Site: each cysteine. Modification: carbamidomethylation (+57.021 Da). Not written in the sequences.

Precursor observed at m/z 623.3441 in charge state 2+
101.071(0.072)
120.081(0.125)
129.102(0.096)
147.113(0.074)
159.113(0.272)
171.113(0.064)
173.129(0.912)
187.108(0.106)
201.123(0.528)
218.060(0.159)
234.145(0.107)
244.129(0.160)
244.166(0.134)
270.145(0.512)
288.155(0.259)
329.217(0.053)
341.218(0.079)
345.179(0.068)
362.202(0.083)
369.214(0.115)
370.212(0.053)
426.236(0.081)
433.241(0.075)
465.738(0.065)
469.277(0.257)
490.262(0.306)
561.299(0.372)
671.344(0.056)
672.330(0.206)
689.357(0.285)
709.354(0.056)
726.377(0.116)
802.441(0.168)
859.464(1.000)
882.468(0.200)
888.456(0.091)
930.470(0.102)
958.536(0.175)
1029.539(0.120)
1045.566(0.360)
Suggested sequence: SLSVGLQAGAQSK (firm, 99%)
Elemental formula: C52H92N16O19
Share of listed intensity explained: 80%
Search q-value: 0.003
Precursor neutral mass: 1244.674 Da
Order taken from the database: S1-L2
Annotated peaks: 147.113 [y_1+ +K] | 234.145 [y_2+ +S] | 362.202 [y_3+ +Q] | 433.241 [y_4+ +A] | 490.262 [y_5+ +G] | 561.299 [y_6+ +A] | 689.357 [y_7+ +Q] | 345.179 [y_7++] | 802.441 [y_8+ +L] | 859.464 [y_9+ +G] | 958.536 [y_10+ +V] | 1045.566 [y_11+ +S] | 201.123 [b_2+ +SL] | 288.155 [b_3+ +S] | 129.102 [y_1-H2O+] | 671.344 [y_7-H2O+] | 672.330 [y_7-NH3+] | 270.145 [b_3-H2O+] | 369.214 [b_4-H2O+] | 426.236 [b_5-H2O+] | 173.129 [a_2+] | 159.113 [internal SV-CO] | 171.113 [internal GL] | 187.108 [internal SV] | 244.129 [internal SVG] | 101.071 [Imm-Q]

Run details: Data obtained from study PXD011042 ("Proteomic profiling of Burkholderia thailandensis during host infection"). The study covers Homo sapiens and Burkholderia thailandensis. Recorded for this sample: extract: total lysate (input); fraction: gel band 9. Proteolysis was carried out with trypsin. Spectrometer: Q Exactive.